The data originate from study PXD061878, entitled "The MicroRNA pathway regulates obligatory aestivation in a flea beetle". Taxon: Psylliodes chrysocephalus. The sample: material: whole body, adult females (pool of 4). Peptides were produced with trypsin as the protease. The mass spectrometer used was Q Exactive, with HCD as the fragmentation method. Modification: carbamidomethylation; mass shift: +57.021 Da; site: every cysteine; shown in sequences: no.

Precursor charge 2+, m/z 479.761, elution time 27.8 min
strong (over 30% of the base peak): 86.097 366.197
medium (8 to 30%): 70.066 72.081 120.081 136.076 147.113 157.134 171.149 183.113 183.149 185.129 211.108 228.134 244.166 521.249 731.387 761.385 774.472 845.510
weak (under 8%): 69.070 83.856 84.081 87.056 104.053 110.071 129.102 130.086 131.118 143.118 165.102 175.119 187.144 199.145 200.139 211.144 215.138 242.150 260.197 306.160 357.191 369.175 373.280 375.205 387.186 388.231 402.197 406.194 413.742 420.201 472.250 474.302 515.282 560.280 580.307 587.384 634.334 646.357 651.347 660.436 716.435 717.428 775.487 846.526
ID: LNPLTNMR, probability 0.99
Modifications: none
Chemical formula: C40H71N13O12S
Theoretical neutral mass: 957.5066 Da
Matched intensity: 50%
Backbone bonds with an ion: 6 of 7
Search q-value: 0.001
Protein match: Large ribosomal subunit protein uL4 C-terminal domain-containing protein (PSYICH_LOCUS5565, A0A9P0CRF0)
Residues: 319-326
Taxon: Psylliodes chrysocephalus
Stretches of unproven order: L1-N2
Fragment ions:
Imm-P: 70.066
Imm-L/I: 86.097
Imm-N: 87.056
Imm-M: 104.053
y1: 175.119
internal PL-CO: 183.149
internal LT-CO: 187.144
a2: 200.139
b2-NH3: 211.108
internal PL: 211.144
internal LT: 215.138
b2: 228.134
y2: 306.160
y6-H2O++: 357.191
y6++: 366.197
y3: 420.201
y4: 521.249
y5: 634.334
y6: 731.387